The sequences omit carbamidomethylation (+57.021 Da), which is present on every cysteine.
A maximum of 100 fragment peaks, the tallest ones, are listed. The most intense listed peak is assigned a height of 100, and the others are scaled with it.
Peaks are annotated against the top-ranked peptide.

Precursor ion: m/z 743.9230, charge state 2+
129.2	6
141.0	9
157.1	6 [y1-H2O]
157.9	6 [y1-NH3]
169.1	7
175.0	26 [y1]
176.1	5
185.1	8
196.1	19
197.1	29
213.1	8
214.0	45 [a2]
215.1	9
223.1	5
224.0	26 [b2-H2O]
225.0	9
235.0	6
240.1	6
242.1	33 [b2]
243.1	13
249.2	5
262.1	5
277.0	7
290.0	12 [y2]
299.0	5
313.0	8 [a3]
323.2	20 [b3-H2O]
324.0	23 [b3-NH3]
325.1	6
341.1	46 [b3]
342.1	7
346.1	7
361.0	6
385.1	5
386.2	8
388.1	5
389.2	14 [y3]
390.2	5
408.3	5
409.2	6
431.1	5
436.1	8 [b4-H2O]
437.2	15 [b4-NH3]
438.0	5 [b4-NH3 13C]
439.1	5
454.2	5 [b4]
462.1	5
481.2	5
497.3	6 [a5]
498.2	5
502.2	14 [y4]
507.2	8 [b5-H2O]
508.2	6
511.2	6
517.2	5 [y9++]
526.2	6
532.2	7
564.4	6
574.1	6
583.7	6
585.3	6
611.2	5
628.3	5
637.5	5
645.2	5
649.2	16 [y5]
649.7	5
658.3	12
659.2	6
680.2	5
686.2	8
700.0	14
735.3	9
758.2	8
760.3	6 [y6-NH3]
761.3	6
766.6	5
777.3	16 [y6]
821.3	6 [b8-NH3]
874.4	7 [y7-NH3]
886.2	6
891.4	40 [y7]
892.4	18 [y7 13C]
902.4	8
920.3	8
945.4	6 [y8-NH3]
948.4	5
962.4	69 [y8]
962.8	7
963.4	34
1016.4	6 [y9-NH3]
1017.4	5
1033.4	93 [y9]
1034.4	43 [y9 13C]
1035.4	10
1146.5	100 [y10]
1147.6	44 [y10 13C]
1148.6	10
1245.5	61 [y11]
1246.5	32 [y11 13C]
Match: QLVLAANQFIVDR [near certain]
Calculated monoisotopic mass: 1485.8304 Da
Share of listed intensity explained: 65%
Source protein: Glycogen debranching enzyme, putative (Tery_2589, Q111N8)
Species: Trichodesmium erythraeum
Neutral mass: 1485.831 Da

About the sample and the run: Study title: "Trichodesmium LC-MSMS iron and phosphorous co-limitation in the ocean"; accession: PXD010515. Sample: Trichodesmium erythraeum IMS101. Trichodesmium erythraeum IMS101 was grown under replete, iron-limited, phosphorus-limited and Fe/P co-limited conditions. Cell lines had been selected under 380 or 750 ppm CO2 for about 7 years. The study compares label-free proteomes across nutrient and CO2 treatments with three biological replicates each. Sample conditions: strain: IMS101. The proteins were cleaved with trypsin. Mass spectrometer: Orbitrap Fusion. Fragments were measured at unit resolution, so match them within 0.5 m/z.